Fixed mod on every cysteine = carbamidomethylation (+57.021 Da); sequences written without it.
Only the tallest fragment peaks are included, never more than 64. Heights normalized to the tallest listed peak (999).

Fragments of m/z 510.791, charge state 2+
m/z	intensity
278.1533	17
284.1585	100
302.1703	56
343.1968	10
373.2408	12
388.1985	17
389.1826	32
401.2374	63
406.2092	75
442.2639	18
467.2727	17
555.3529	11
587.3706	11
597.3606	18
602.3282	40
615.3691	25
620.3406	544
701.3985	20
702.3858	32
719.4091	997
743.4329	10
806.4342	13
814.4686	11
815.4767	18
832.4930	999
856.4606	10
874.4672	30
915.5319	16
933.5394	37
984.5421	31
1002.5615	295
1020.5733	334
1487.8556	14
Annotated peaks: 278.1533 is y_2, 406.2092 is y_3, 620.3406 is y_4, 719.4091 is y_5, 832.4930 is y_6, 933.5394 is y_7, 467.2727 is y_7 2+, 302.1703 is b_3, 401.2374 is b_4, 615.3691 is b_5, 743.4329 is b_6, 874.4672 is b_7, 388.1985 is y_3-H2O, 389.1826 is y_3-NH3, 602.3282 is y_4-H2O, 702.3858 is y_5-NH3, 915.5319 is y_7-H2O, 284.1585 is b_3-H2O, 597.3606 is b_5-H2O, 856.4606 is b_7-H2O, 373.2408 is a_4, 587.3706 is a_5, 1020.5733 is parent, 343.1968 is int K(hib)Q, 442.2639 is int VK(hib)Q
Call: STIVK(hib)QMK (prob. 90%)
Modified residues: hydroxyisobutyrylation on K5
Molecular formula: C44H81N11O14S
Order not shown by the fragments: none

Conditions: Derived from Mus musculus. Experimental condition: material: kidney. Peptides were produced with trypsin as the protease. Instrument for these spectra: timsTOF Pro. Where isotope peaks gave a fragment's charge, it was converted to its singly charged m/z.